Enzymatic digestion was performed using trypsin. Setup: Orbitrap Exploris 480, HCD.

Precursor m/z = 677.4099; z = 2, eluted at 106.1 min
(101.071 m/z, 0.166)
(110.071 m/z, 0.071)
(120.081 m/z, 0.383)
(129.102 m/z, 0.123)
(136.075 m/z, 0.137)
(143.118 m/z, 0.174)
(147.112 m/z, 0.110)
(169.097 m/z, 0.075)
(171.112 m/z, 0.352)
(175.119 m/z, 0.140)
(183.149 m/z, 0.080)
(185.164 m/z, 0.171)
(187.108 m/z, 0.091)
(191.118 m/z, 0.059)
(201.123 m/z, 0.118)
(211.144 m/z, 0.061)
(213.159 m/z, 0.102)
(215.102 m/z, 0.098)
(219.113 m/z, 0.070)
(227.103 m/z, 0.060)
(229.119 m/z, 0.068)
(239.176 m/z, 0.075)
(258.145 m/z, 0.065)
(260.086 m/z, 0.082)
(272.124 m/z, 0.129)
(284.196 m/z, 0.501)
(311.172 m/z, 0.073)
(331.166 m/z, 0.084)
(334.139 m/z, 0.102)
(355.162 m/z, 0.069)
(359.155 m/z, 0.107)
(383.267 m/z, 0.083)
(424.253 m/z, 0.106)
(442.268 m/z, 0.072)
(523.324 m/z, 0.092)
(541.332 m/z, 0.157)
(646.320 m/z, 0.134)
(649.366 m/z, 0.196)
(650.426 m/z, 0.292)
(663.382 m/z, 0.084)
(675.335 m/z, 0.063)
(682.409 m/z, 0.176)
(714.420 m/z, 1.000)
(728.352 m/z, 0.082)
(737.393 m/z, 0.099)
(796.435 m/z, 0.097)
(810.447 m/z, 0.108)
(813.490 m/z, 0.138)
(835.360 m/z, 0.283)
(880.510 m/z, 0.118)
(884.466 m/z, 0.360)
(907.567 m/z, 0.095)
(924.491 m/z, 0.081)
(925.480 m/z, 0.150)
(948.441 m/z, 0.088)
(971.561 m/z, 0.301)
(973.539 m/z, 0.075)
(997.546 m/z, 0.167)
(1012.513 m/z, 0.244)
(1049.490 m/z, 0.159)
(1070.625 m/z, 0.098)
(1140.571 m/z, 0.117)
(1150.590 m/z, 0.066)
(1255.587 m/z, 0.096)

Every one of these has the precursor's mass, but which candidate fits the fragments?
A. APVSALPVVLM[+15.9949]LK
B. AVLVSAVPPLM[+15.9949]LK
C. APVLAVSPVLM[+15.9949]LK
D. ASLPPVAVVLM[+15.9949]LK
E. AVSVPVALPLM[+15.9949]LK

The peptide is AVLVSAVPPLM[+15.9949]LK (B). Tally of matched b and y ions: 2 for A, 9 for B, 2 for C, 1 for D and 3 for E.

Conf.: 0.99
Explained peaks: y1 +K (147.112), y6 (714.420), y7 +V (813.490), y9 +SA (971.561), y10 +V (1070.625), b2 +AV (171.112), b3 +L (284.196), b4 +V (383.267), b6 +SA (541.332), y1-18 (129.102), y6-64 (650.426), b6-18 (523.324), a2 (143.118), int. VSA (258.145)
Likely interfering peptide: VDGASDFEIFVR [z=2] - y1 (175.119), b2 (215.102), b3 (272.124), y5 (663.382), y6 (810.447), y7 (925.480), y8 (1012.513), y10 (1140.571), y11 (1255.587)